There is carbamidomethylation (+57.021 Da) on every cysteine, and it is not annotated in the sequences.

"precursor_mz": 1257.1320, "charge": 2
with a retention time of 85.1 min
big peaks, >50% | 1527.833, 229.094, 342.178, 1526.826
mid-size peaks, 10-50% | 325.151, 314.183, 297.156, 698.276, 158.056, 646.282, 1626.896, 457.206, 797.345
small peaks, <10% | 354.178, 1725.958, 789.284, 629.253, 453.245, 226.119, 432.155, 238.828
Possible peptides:
* (+43.01)-NAIDDGCVVPGAGAVEVAMAEALIK, 0.40
Measured neutral mass: 2512.249 Da
Labelled peaks: 1527.833 y16 isotope, 229.094 b2, 342.178 b3, 1526.826 y16, 325.151 b3-NH3, 314.183 a3, 158.056 b1, 457.206 b4, 354.178 internal PGAGA, 789.284 b7, 629.253 b6, 453.245 internal PGAGAV, 226.119 internal PGA, 432.155 internal DGCV

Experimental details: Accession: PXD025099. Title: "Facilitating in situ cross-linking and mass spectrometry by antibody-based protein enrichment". The biological material was derived from Homo sapiens. Living human cells cross-linked in situ (formaldehyde or DSS, or none), lysed, CCT immunoprecipitated with antibody, digested with trypsin; LC-MS/MS on Q Exactive HF, cross-linked peptide identification. Sample details: treatment: no cross-linker; extract: anti-CCT antibody immunoprecipitation. Proteolysis was carried out with trypsin. MS2 spectra: HCD, acquired on Q Exactive HF.